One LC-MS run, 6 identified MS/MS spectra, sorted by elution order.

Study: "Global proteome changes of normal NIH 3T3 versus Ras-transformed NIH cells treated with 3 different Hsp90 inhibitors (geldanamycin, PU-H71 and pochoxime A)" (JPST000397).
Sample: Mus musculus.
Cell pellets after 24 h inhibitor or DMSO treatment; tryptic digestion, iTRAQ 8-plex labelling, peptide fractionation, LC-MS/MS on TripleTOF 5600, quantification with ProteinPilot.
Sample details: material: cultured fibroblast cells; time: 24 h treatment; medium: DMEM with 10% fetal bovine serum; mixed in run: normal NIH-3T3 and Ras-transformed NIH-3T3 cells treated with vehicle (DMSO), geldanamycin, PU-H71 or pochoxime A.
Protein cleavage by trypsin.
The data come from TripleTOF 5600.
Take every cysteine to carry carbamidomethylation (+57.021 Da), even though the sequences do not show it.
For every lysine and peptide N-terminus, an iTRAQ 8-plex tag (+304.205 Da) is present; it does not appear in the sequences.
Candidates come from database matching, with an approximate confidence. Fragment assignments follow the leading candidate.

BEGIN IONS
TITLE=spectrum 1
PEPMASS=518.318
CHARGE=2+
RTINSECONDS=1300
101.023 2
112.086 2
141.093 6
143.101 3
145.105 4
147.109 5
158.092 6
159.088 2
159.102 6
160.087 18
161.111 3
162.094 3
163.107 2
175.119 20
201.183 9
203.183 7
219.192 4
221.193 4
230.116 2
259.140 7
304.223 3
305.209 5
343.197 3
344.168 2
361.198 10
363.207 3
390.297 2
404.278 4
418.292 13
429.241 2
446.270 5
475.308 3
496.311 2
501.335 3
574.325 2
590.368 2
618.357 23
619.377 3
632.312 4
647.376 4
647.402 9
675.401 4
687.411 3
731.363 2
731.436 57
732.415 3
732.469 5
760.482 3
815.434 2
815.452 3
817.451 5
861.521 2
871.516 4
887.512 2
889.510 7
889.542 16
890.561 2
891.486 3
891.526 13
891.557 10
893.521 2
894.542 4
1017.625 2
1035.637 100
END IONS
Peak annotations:
  112.086 imm. R-NH3
  158.092 y1-NH3
  175.119 y1
  259.140 y2-NH3
  305.209 intact tag
  390.297 a1
  418.292 b1
  429.241 y4-NH3
  446.270 y4
  501.335 b2-H2O
  590.368 b3
  618.357 y6
  647.402 b4
  760.482 b5
  861.521 b6
  1035.637 precursor
Matches:
1. LTAGLTR, probable
Mods: only the fixed ones
Bond coverage: 5 of 6
Measured neutral mass: 1034.621 Da

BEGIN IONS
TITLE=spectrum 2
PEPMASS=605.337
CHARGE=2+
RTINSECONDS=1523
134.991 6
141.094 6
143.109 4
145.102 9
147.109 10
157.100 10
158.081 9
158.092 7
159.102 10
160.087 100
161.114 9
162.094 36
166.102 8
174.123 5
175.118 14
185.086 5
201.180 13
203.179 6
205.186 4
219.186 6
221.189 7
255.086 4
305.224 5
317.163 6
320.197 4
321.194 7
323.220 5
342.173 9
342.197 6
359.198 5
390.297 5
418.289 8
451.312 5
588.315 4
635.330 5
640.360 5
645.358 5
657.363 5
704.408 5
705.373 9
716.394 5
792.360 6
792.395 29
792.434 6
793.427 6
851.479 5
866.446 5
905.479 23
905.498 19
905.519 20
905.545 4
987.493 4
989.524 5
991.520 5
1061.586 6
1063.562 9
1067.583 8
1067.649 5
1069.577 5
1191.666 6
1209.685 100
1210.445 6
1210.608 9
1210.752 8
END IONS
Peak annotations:
  158.092 y1-NH3
  175.118 y1
  342.173 y3-NH3
  359.198 y3
  390.297 a1
  418.289 b1
  704.408 b5
  705.373 y7
  792.395 y8
  851.479 b6
Matches:
1. ISAAGFPSR, probable
Mods: only the fixed ones
Bond coverage: 5 of 8
Measured neutral mass: 1208.659 Da

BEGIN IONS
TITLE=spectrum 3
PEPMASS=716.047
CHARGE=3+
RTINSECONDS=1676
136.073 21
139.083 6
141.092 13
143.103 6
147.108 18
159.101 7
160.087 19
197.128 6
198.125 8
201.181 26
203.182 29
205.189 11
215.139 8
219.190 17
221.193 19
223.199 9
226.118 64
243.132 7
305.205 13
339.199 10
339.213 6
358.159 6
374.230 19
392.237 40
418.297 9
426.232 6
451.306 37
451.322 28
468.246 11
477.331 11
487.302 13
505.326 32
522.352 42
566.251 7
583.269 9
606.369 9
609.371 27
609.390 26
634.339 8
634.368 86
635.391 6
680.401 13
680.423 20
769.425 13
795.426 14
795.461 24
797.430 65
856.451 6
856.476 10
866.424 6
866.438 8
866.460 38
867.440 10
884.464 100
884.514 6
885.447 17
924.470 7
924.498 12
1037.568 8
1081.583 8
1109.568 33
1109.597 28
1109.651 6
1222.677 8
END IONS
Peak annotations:
  198.125 internal PQ-CO
  215.139 internal IE-CO
  226.118 internal PQ
  243.132 internal IE
  339.199 internal PQL
  358.159 internal LED
  392.237 b1
  426.232 internal SPQL
  451.322 y1
  468.246 internal PQLE
  477.331 a2
  505.326 b2
  522.352 y2
  583.269 internal PQLED
  606.369 a3
  609.390 y3
  634.368 b3
  680.423 y4
  795.461 y5
  797.430 b4
  866.460 b5-H2O
  884.464 b5
  924.498 y6
  1037.568 y7
  1081.583 a7
  1109.568 b7
  1222.677 b8
Matches:
1. SIEYSPQLEDASAK, secure
Mods: only the fixed ones
Bond coverage: 12 of 13
Measured neutral mass: 2145.119 Da

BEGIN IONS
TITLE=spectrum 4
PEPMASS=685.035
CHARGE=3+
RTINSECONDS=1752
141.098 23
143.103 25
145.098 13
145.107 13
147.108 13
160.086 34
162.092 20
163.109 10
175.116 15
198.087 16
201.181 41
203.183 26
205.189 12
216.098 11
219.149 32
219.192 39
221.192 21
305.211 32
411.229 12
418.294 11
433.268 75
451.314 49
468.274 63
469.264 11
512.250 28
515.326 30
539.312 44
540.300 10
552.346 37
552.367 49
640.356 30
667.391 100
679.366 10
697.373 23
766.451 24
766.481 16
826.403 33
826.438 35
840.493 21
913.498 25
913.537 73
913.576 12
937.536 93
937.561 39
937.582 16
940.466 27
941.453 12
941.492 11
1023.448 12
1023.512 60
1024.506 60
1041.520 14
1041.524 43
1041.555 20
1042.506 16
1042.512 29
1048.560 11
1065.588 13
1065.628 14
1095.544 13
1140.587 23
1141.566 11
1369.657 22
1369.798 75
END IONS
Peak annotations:
  305.211 intact tag
  451.314 y1
  468.274 b1
  539.312 b2
  552.367 y2
  640.356 b3
  667.391 y3
  679.366 precursor-NH3+++
  697.373 b4
  766.451 y4
  826.438 b5
  913.537 y5
  940.466 b6
  1023.512 b7-H2O
  1024.506 b7-NH3
  1041.520 b7
  1140.587 b8
Matches:
1. YATGENTVFVDTK, secure
Mods: only the fixed ones
Bond coverage: 12 of 12
Measured neutral mass: 2052.083 Da

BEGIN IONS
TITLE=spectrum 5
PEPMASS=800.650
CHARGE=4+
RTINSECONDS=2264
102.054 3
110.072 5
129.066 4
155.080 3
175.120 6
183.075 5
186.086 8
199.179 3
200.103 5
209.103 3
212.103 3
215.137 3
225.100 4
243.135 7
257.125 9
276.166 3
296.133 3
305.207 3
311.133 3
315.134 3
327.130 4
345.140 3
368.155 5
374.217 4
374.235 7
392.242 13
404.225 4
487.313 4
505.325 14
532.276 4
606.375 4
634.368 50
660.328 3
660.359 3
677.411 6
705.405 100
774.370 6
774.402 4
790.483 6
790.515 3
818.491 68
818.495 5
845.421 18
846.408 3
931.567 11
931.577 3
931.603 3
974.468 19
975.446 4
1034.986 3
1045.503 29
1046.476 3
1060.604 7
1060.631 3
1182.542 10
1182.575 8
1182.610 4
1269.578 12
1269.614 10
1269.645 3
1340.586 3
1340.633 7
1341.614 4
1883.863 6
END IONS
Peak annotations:
  102.054 imm. E
  110.072 imm. H
  129.066 internal AG
  175.120 y1
  186.086 internal GQ
  200.103 internal QA
  209.103 internal HA
  215.137 internal IE-CO
  225.100 internal SH
  243.135 internal IE
  257.125 internal QQ
  276.166 y2
  296.133 internal ASH
  327.130 internal QDT-H2O
  345.140 internal QDT
  392.242 b1
  404.225 y3
  487.313 b2-H2O
  505.325 b2
  532.276 y4
  606.375 a3
  634.368 b3
  677.411 a4
  705.405 b4
  774.370 y6
  818.491 b5
  845.421 y7
  931.577 b6
  974.468 y8
  1034.986 y19++
  1045.503 y9
  1060.631 b7
  1182.542 y22-H2O++
  1182.575 y10
  1269.578 y11
  1340.633 y12
  1883.863 y17
Matches:
1. SIEALLEAGQAQDTQASHAEANQQQTR, secure
Mods: only the fixed ones
Bond coverage: 20 of 26
Measured neutral mass: 3198.571 Da

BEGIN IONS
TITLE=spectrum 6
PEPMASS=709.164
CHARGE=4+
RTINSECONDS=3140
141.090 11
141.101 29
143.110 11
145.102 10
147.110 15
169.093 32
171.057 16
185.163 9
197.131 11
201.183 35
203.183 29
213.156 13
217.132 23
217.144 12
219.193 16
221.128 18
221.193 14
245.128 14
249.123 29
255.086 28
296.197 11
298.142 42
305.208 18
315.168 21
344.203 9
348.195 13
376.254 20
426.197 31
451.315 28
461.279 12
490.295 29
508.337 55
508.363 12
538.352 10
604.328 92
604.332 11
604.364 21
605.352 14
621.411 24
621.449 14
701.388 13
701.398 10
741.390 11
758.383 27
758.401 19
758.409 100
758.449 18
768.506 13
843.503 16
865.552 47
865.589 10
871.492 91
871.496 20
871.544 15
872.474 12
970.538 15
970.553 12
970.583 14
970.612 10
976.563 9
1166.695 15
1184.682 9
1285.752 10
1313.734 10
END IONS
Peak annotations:
  298.142 internal PAE
  376.254 b1
  426.197 internal PAEQ
  451.315 y1
  461.279 internal VLTF
  490.295 b2
  508.337 y2
  604.332 b3
  701.388 b4
  741.390 b5-NH3
  758.409 b5
  768.506 y4
  843.503 a6
  865.552 y5
  871.496 b6
  970.553 b7
  976.563 y6-NH3
  1166.695 b9-H2O
  1184.682 b9
  1313.734 b10-H2O
Matches:
1. ANNPGIVLTFVLPAEQPFLGK, secure
Mods: only the fixed ones
Bond coverage: 12 of 20
Measured neutral mass: 2832.627 Da